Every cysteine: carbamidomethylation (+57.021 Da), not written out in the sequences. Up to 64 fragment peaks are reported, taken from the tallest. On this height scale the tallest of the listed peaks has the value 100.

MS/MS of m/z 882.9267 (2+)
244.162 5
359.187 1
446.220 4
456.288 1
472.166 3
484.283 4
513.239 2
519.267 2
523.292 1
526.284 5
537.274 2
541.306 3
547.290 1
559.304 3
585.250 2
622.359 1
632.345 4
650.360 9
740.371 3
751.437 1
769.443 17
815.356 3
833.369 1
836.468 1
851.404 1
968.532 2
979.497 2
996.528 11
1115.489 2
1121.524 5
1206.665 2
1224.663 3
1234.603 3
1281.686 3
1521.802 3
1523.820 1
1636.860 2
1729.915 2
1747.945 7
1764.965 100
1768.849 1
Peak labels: 513.24: y4-18, 519.27: b5-18, 537.27: b5, 632.35: b6-18, 650.36: b6, 1115.49: y10, 1121.52: b11, 1234.60: b12
Proposed peptide: IHGQTIPSDGDIFTYT
Confidence in the match: fairly high
Mods: none | Elemental formula: C79H117N19O27 | Monoisotopic mass: 1763.8366 Da | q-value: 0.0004 | Species: Mus musculus | Specificity: one end was not made by the enzyme | Order not fixed by the main ion series: I1-T5, P7-D11, F13-T16

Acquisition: The sample derives from Mus musculus. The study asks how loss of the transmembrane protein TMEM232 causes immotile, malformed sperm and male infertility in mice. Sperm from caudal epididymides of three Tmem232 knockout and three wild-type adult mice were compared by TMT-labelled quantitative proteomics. Sperm lysed in 8 M urea with protease inhibitors, sonicated, BCA-quantified, trypsin-digested, TMT-labelled; UPLC coupled to timsTOF Pro; MaxQuant search against UniProt mouse. The digesting enzyme was trypsin. The instrument in this experiment was timsTOF Pro. Fragment m/z values are singly charged equivalents where a charge could be assigned, and as recorded otherwise.